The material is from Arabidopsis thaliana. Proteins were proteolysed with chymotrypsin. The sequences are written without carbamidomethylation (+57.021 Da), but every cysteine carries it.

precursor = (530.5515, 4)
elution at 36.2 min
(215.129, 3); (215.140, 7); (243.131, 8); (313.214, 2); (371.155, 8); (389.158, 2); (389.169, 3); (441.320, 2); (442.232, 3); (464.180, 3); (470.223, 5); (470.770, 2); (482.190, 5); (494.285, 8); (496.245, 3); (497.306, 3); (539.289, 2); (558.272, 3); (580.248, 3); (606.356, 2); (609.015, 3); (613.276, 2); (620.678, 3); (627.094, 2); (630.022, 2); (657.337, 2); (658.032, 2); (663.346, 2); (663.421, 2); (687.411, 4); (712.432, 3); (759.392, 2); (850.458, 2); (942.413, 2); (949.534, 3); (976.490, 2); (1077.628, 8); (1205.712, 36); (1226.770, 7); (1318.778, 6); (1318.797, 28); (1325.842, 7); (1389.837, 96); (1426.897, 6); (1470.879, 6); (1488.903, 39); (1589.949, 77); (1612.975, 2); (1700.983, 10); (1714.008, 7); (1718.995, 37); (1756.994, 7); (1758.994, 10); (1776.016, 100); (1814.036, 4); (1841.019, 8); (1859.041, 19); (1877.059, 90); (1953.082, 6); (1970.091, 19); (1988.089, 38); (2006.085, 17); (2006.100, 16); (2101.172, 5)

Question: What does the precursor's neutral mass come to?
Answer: 2118.177 Da, calculated as (m/z − 1.00728) × 4.

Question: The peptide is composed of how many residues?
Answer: Residue count: 18.

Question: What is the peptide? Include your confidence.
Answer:
* LETGETVAIKKVLQDRRY | 99%

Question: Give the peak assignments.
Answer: 215.140: a2+; 243.131: b2+; 389.169: int. TGET; 441.320: int. AIKK; 494.285: y3+; 850.458: y6+; 1077.628: y8+; 1205.712: y9+; 1318.797: y10+; 1389.837: y11+; 1470.879: y12-H2O+; 1488.903: y12+; 1589.949: y13+; 1700.983: y14-H2O+; 1718.995: y14+; 1758.994: y15-NH3+; 1776.016: y15+; 1859.041: y16-H2O+; 1877.059: y16+; 1988.089: y17-H2O+; 2006.100: y17+

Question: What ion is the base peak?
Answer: m/z 1776.016 is y15+: the last 15 residues (GETVAIKKVLQDRRY), charge 1+.

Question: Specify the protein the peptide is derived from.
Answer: Shaggy-related protein kinase eta (ASK7, Q39011), residues 60 to 77; the same sequence is also encoded elsewhere (other genes: 7).

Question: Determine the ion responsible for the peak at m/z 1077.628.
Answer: That's y8+ at m/z 1077.628, in other words the last 8 residues (KVLQDRRY), charge 1+.